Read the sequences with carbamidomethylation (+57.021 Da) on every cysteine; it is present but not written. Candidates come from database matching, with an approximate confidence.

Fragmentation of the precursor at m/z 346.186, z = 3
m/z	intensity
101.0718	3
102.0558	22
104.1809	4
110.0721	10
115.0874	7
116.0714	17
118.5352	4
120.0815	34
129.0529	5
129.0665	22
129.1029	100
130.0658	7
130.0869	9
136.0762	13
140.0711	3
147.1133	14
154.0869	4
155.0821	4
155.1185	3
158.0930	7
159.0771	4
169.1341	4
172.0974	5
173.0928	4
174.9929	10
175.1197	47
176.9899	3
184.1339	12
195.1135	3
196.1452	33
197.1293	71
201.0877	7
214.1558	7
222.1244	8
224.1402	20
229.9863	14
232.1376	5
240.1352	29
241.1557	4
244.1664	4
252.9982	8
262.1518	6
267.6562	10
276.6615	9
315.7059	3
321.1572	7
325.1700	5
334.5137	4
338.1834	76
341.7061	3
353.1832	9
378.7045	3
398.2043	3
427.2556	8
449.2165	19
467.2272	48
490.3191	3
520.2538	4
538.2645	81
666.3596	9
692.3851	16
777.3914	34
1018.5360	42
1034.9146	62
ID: QIEKAEYR
Estimated confidence: 99%
Other candidates: none in contention
Modifications: none | Elemental formula: C45H73N13O15 | Theoretical neutral mass: 1035.5349 Da | Explained intensity: 40% | From protein: ATP-dependent RNA helicase DDX24 (Ddx24, Q9ESV0) | Protein positions: 734-741 | Organism: Mus musculus | Precursor neutral mass: 1035.536 Da | Order taken from the database: Q1-I2
Interpreted peaks: 538.26: y4 | 338.18: y2 | 467.23: y3 | 175.12: y1 | 777.39: y6-18 | 102.06: immonium E | 224.14: b2-18 | 449.22: y3-18 | 136.08: immonium Y | 353.18: b3-18 | 666.36: y5 | 276.66: b5-18^2 | 158.09: y1-17 | 214.16: a2 | 321.16: y2-17 | 325.17: y5-17^2 | 520.25: y4-18 | 101.07: a1 | 398.20: y6^2

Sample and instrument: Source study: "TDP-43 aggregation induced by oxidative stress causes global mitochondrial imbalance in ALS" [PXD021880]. Taxonomy: Mus musculus. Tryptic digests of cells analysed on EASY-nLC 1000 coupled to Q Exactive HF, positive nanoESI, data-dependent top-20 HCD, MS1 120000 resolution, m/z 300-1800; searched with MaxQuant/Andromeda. Enzyme: trypsin. The data come from Q Exactive HF. Processing: isotope clusters collapsed and converted to charge 1; other peaks left as measured.